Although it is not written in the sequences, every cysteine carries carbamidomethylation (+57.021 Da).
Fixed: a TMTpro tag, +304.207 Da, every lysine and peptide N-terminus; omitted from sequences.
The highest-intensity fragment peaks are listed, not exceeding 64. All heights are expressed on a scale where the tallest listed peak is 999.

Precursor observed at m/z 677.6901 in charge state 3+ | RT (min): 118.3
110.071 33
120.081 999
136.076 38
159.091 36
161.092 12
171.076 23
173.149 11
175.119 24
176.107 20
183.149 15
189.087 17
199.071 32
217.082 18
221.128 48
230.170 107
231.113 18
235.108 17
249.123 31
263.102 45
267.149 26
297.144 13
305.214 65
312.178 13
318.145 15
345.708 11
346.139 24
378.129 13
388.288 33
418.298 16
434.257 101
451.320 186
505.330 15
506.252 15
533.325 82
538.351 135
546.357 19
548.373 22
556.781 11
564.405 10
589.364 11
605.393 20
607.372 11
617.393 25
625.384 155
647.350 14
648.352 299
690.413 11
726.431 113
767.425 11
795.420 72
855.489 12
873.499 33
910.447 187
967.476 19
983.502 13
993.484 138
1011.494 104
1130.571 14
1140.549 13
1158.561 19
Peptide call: EVDFDTFFTSSK
Probability: 0.99
Modifications: only the fixed ones
Molecular formula: C81[13C]14H141N15[15N]4O29
Theoretical neutral mass: 2030.0494 Da
Share of listed intensity explained: 83%
Organism: Homo sapiens
Precursor neutral mass: 2030.048 Da
Order taken from the database: none
Peak assignments: F immonium = 120.08; b3 = 648.35; b5 = 910.45; y1 = 451.32; y3 = 625.38; b6-H2O = 993.48; y2 = 538.35; y4 = 726.43; b6 = 1011.49; b1 = 434.26; b2 = 533.33; b4 = 795.42; whole tag = 305.21; internal TF-CO = 221.13; internal DF = 263.10; y5 = 873.50; internal DT-H2O = 199.07; internal TF = 249.12; internal TS-H2O = 171.08; b7 = 1158.56; internal TF-H2O = 231.11; internal DT = 217.08; internal DF-CO = 235.11; internal TS = 189.09; a2 = 505.33; a7 = 1130.57; a6 = 983.50; internal DFD = 378.13; b7-H2O = 1140.55; internal TS-CO = 161.09; y5-H2O = 855.49; a4 = 767.43; y3-H2O = 607.37

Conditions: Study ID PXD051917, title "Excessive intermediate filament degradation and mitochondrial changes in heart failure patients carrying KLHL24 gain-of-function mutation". organism=Homo sapiens. Enzyme: trypsin. The measurements used Orbitrap Exploris 480 as the mass spectrometer and HCD for fragmentation.